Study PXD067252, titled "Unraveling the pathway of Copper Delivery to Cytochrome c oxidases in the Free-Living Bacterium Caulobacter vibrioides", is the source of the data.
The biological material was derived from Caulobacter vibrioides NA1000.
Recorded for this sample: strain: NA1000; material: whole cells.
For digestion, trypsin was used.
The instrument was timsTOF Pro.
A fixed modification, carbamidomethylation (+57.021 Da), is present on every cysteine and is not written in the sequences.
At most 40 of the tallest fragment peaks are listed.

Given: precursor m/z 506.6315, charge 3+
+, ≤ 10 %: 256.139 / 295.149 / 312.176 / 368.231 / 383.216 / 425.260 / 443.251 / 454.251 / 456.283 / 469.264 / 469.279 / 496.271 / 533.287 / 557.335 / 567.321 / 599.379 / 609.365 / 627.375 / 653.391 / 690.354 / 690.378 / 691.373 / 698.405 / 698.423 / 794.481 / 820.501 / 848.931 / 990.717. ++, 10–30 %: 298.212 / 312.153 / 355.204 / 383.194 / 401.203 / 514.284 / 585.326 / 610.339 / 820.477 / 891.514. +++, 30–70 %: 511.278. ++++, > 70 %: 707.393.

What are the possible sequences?
LASELLALPVGAAHR
Posterior probability: 99%

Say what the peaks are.
y5²⁺ = 256.139, y2-NH3 = 295.149, LLA internal = 298.212, y2 = 312.176, b4-H2O = 383.194, y3 = 383.216, b4 = 401.203, SELL internal = 443.251, y4 = 454.251, b5-H2O = 496.271, y5 = 511.278, b5 = 514.284, a6 = 599.379, b6-H2O = 609.365, y6 = 610.339, b6 = 627.375, y7-NH3 = 690.378, b7 = 698.405, y7 = 707.393, y8 = 820.477, y9 = 891.514